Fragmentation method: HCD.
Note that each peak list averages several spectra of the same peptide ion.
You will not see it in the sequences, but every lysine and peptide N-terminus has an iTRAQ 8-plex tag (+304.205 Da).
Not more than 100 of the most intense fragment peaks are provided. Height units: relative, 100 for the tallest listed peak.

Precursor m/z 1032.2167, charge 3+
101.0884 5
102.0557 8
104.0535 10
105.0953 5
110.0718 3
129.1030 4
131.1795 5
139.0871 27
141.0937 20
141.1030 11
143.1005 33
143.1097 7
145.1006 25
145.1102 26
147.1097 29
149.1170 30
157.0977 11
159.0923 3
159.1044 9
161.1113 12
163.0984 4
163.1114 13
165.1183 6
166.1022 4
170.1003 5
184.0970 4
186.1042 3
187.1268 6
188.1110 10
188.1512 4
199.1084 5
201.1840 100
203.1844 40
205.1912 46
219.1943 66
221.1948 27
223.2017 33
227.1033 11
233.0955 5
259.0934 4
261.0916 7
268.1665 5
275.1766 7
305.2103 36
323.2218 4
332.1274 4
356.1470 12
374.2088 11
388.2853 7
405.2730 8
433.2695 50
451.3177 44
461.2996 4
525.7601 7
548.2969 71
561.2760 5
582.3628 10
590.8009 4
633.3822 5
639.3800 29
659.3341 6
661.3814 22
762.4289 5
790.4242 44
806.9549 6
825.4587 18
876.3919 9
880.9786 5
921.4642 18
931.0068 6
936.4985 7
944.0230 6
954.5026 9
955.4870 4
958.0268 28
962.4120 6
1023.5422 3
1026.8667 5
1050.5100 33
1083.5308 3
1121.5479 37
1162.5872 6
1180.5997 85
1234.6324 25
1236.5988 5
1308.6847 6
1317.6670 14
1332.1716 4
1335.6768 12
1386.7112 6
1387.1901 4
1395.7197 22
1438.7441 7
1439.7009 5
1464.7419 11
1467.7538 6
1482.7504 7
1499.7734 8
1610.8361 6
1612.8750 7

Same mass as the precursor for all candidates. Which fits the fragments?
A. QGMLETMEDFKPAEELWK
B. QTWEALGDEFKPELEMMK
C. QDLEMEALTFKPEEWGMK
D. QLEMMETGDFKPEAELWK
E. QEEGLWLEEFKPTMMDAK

C (QDLEMEALTFKPEEWGMK).

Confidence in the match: almost certain, 99%
Explained peaks:
- imm. E, 102.06
- imm. M, 104.05
- imm. W, 159.09
- internal-PE-CO, 199.11
- internal-PE, 227.10
- internal-EM-CO, 233.10
- internal-EE, 259.09
- internal-EM, 261.09
- cleaved tag, 305.21
- internal-MEA, 332.13
- internal-PEE, 356.15
- a1, 405.27
- b1, 433.27
- y1, 451.32
- b2, 548.30
- y2, 582.36
- y7++, 590.80
- a3, 633.38
- y3, 639.38
- b3, 661.38
- a4, 762.43
- b4, 790.42
- y8++, 806.95
- y4, 825.46
- b5, 921.46
- y10++, 931.01
- y5-H2O, 936.50
- y5, 954.50
- b11++, 958.03
- b6, 1050.51
- y6, 1083.53
- b7, 1121.55
- y7-H2O, 1162.59
- y7, 1180.60
- b8, 1234.63
- b9-H2O, 1317.67
- b9, 1335.68
- b10-H2O, 1464.74
- b10, 1482.75
- y8, 1612.88